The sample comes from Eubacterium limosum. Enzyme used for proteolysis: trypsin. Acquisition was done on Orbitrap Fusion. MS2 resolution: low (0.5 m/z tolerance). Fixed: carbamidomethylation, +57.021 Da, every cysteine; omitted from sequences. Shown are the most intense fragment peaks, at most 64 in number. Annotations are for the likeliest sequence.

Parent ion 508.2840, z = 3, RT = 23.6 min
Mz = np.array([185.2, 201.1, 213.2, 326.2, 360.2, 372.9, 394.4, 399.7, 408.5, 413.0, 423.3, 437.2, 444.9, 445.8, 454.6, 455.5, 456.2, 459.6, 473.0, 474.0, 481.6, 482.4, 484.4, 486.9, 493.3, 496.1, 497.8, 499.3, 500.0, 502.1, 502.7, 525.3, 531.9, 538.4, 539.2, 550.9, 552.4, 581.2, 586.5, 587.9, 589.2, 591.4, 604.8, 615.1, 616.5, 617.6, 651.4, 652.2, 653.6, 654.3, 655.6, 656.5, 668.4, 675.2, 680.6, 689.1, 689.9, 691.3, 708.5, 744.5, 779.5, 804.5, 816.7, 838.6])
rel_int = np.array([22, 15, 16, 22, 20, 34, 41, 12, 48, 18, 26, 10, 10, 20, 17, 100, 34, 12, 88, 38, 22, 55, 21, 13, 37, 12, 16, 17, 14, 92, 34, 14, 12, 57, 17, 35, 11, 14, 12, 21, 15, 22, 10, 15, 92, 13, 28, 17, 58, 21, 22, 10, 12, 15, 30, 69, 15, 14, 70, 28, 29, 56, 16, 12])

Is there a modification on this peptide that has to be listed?
The answer is no.

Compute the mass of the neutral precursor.
Take the m/z, subtract 1.00728, multiply what remains by 3, and you get 1521.830 Da.

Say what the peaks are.
ion	m/z
y3 +TFR	423.3
y4 +D	538.4
y5 +L	651.4
y6 +G	708.5
y7 +A	779.5
y11^2+	552.4
y12^2+ +K	616.5
y13^2+ +K	680.6
b7	744.5
b7^2+	372.9
b8^2+ +A	408.5
b10^2+ +GL	493.3
b11^2+ +D	550.9
b13^2+ +TF	675.2
p-H2O^3+	502.7
y4 isotope	539.2

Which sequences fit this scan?
YKKPGGIAGLDTFR, probability 99%

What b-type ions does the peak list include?
b7, b8, b10, b11 and b13.

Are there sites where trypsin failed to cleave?
Yes: after K2 (1 in all).

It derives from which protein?
tetrahydrofolate synthase (B2M23_00240, A0AAC9QQY6), residues 241 to 254 (shared; other genes: 2).

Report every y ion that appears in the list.
y3, y4, y5, y6, y7, y11, y12 and y13.